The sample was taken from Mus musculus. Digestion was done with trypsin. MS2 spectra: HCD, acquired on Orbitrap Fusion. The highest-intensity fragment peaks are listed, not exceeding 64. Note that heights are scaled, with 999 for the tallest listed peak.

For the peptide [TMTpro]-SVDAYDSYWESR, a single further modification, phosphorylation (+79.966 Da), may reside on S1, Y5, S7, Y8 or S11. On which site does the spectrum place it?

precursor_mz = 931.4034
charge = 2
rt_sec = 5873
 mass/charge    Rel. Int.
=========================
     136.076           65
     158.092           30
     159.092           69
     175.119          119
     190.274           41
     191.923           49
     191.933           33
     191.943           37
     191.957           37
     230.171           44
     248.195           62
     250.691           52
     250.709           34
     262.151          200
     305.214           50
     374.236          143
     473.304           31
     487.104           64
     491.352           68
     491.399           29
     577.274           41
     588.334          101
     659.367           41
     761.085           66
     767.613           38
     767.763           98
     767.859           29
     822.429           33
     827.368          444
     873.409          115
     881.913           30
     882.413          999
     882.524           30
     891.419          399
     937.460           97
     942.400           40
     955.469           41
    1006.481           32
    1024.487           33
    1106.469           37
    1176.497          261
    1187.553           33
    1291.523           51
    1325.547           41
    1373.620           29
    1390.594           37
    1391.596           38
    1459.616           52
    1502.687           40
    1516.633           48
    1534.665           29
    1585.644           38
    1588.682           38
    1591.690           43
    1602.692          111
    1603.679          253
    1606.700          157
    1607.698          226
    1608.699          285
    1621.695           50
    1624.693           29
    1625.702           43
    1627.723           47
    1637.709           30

With the modification on S1 there is a fit to y9 at 1176.497, y10 at 1291.523 and y11 at 1390.594; with it on Y5 there is not. Judged by y6 at 827.368, y9 at 1176.497 and y10 at 1291.523, the fit is to S1 and not to S7. The site that agrees with y6 at 827.368, y9 at 1176.497 and y10 at 1291.523 is S1 and not Y8. S1 is the site: [TMTpro]-S[Phospho]VDAYDSYWESR.

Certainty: 99%
Peak assignments: 136.076: immonium Y, 158.092: y1-NH3, 159.092: immonium W, 175.119: y1, 262.151: y2, 305.214: cleaved tag, 473.304: b2-H3PO4, 577.274: y4, 588.334: b3-H3PO4, 659.367: b4-H3PO4, 822.429: b5-H3PO4, 827.368: y6, 882.413: prec-H3PO4^2+, 937.460: b6-H3PO4, 942.400: y7, 1024.487: b7-H3PO4, 1176.497: y9, 1187.553: b8-H3PO4, 1291.523: y10, 1390.594: y11, 1391.596: y11 isotope, 1502.687: b10-H3PO4